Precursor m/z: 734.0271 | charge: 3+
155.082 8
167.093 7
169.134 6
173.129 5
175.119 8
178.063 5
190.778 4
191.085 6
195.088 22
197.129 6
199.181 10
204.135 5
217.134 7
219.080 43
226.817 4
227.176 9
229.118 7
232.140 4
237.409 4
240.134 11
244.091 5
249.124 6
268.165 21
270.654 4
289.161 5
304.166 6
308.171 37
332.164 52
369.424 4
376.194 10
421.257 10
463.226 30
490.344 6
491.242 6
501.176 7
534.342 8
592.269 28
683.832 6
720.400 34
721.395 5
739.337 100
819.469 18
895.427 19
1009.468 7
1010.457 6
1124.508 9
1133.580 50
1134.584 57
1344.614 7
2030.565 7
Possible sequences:
1. GHLILGEVEQDNGVFESSGGR 99%
Modifications: none
Precursor error: +1.7 ppm
Share of listed intensity explained: 52%
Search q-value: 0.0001
Source protein: Phosphoribosylamine--glycine ligase (purD, O25817)
Measured neutral mass: 2199.059 Da
Assignments: y1 +R at 175.12, y2 +G at 232.14, y3 +G at 289.16, y4 +S at 376.19, y5 +S at 463.23, y6 +E at 592.27, y7 +F at 739.34, y9 +GV at 895.43, y10 +N at 1009.47, y11 +D at 1124.51, b2 +GH at 195.09, b3 +L at 308.17, b4 +I at 421.26, b5 +L at 534.34, b7 +GE at 720.40, b8 +V at 819.47, a2 at 167.09, int LI-28 at 199.18, int LI at 227.18, int EV at 229.12, int QD at 244.09, int GVF at 304.17

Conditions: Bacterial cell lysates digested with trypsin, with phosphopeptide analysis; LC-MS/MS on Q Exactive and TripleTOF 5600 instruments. Sample conditions: organism: Helicobacter pylori. The protease here was trypsin.